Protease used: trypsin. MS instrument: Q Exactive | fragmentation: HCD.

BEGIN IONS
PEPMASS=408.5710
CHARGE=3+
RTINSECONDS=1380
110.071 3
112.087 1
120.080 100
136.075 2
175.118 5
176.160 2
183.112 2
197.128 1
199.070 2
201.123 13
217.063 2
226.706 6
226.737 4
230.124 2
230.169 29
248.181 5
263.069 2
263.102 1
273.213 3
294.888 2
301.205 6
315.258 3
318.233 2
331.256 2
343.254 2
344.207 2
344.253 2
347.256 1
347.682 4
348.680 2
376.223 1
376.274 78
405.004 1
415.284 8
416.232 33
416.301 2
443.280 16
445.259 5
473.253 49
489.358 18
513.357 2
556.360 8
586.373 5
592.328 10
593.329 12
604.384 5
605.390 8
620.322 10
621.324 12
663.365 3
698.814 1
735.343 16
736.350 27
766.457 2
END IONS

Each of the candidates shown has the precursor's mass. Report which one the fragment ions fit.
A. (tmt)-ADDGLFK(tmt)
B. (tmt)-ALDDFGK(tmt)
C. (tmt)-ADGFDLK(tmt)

Final answer: C, (tmt)-ADGFDLK(tmt).

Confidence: firm, 99%
Assignments:
m/z 120.080: F immonium
m/z 230.169: intact tag
m/z 263.102: FD internal
m/z 273.213: a1
m/z 301.205: b1
m/z 376.274: y1
m/z 416.232: b2
m/z 445.259: a3
m/z 473.253: b3
m/z 489.358: y2
m/z 586.373: y3-18
m/z 592.328: a4
m/z 604.384: y3
m/z 620.322: b4
m/z 735.343: b5